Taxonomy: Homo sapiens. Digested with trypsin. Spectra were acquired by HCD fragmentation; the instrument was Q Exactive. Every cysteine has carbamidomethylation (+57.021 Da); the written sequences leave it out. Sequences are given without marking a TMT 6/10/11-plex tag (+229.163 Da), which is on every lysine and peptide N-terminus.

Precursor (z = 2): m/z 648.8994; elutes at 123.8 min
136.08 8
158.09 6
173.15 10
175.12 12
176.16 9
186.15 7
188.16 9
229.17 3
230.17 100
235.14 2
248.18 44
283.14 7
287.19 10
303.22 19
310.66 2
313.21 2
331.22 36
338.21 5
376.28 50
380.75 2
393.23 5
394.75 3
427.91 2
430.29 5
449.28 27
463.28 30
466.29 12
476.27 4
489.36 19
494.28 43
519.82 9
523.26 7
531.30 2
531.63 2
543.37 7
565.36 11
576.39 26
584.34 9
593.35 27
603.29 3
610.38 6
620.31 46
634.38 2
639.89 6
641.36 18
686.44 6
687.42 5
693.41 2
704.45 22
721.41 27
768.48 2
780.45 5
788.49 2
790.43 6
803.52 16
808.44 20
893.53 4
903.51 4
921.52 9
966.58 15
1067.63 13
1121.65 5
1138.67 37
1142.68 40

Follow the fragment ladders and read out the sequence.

The 2+ precursor at m/z 648.8994 corresponds to a neutral mass of 1295.784 Da.

y series, C-terminal residue first, counted from water plus a proton (19.018):
y1 376.28: +357.26 = K(+229.16)
y2 489.36: +113.08 = L/I
y3 576.39: +87.03 = S
y4 704.45: +128.06 = Q
y5 803.52: +99.07 = V
y6 966.58: +163.06 = Y
From the final y ion to the whole peptide (MH+): 330.21 = T with the terminal +229.16

b series, read from the N-terminus, starting from a proton (1.007):
b1 331.22: +330.21 = T with the terminal +229.16
b2 494.28: +163.06 = Y
b3 593.35: +99.07 = V
b4 721.41: +128.06 = Q
b5 808.44: +87.03 = S
b6 921.52: +113.08 = L/I
What is left from the last b ion to MH+ less water: 357.26 = K(+229.16)

The spectrum matches TYVQSLK, whose calculated mass is 1295.785 Da. The mass differences alone cannot distinguish L from I.

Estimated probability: 99%
Ions assigned:
mz,ion
136.08,imm. Y
230.17,intact tag
303.22,a1
331.22,b1
376.28,y1
466.29,a2
476.27,b2-H2O
489.36,y2
494.28,b2
565.36,a3
576.39,y3
593.35,b3
639.89,prec-H2O 2+
686.44,y4-H2O
687.42,y4-NH3
693.41,a4
704.45,y4
721.41,b4
780.45,a5
790.43,b5-H2O
803.52,y5
808.44,b5
893.53,a6
903.51,b6-H2O
921.52,b6
966.58,y6